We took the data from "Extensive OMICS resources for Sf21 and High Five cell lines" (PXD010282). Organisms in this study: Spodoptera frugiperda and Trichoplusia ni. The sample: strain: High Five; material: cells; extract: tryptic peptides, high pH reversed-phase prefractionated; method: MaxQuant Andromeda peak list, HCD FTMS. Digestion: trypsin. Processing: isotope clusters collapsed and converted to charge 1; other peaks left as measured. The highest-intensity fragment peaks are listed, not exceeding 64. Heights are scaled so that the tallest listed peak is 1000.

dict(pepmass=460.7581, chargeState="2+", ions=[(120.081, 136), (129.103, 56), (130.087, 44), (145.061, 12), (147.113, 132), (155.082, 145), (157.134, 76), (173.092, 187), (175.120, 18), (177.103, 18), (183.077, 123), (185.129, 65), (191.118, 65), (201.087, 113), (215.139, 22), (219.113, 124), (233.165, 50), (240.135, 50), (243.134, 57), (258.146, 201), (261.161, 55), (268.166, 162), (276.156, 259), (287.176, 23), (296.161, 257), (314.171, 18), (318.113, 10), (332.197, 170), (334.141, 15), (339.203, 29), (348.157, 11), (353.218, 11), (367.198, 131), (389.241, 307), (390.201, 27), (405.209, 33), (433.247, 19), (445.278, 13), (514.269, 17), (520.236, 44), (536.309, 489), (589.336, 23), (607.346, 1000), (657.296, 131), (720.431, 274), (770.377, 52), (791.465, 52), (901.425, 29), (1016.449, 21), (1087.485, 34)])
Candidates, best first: {"EAIAFLEK": 0.99}
Mods: none; Calculated mass: 919.5015 Da; Matched intensity: 84%; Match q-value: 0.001; Species: Spodoptera frugiperda
Explained peaks: 607.346 -> y5; 536.309 -> y4; 389.241 -> y3; 720.431 -> y6; 276.156 -> y2; 296.161 -> b3-H2O; 258.146 -> y2-H2O; 173.092 -> a2; 332.197 -> internal IAF; 120.081 -> imm. F; 147.113 -> y1; 367.198 -> b4-H2O; 219.113 -> internal AF; 183.077 -> b2-H2O; 201.087 -> b2; 157.134 -> internal AI-CO; 191.118 -> internal AF-CO; 185.129 -> internal AI; 243.134 -> internal LE; 129.103 -> y1-H2O; 261.161 -> internal FL; 791.465 -> y7; 233.165 -> internal FL-CO; 130.087 -> y1-NH3; 390.201 -> internal FLE; 589.336 -> y5-H2O; 215.139 -> internal LE-CO; 314.171 -> b3; 514.269 -> b5-H2O